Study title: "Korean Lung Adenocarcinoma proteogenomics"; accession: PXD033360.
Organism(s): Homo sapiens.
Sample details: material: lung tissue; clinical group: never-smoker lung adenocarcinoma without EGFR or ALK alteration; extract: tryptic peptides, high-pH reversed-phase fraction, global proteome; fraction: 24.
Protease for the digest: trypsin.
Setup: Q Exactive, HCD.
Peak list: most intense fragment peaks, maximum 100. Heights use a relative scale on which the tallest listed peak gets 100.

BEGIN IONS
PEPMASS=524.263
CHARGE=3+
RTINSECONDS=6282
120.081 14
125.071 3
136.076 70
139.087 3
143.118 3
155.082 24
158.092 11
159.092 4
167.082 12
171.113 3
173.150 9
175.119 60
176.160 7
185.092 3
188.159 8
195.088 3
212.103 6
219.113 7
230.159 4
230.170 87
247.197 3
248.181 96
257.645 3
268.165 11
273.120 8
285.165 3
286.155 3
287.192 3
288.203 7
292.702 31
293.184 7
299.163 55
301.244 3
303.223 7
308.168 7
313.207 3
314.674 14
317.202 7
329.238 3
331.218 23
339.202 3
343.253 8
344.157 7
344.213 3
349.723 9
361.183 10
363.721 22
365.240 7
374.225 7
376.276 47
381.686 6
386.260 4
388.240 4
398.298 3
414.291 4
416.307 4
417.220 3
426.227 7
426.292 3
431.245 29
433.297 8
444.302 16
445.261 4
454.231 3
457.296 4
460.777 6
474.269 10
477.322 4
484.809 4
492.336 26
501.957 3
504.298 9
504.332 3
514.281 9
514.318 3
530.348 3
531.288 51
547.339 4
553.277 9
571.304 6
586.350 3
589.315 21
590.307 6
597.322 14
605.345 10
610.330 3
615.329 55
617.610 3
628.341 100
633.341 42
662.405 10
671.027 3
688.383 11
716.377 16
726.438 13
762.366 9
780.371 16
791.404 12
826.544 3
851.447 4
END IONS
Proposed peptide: (+229.16)-SGGTTM(+15.99)YPGIADR - 0.99
Formula: C63[13C]4H108N17[15N]O23S; Monoisotopic mass: 1569.7660 Da; Share of listed intensity explained: 48%; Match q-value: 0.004; Termini: one end was not made by the enzyme; Stretches of unproven order: A11-D12
Identified fragments:
175.119 → y1
361.183 → y3
474.269 → y4
531.288 → y5
628.341 → y6
314.674 → y6 2+
791.404 → y7
317.202 → b1
374.225 → b2
431.245 → b3
633.341 → b5
780.371 → b6
158.092 → y1-NH3
273.120 → y2-NH3
344.157 → y3-NH3
610.330 → y6-H2O
514.281 → b4-H2O
615.329 → b5-H2O
716.377 → b6-CH4SO
762.366 → b6-H2O
605.345 → a5
268.165 → PGI internal
339.202 → PGIA internal
454.231 → PGIAD internal
136.076 → Imm-Y
230.170 → cleaved tag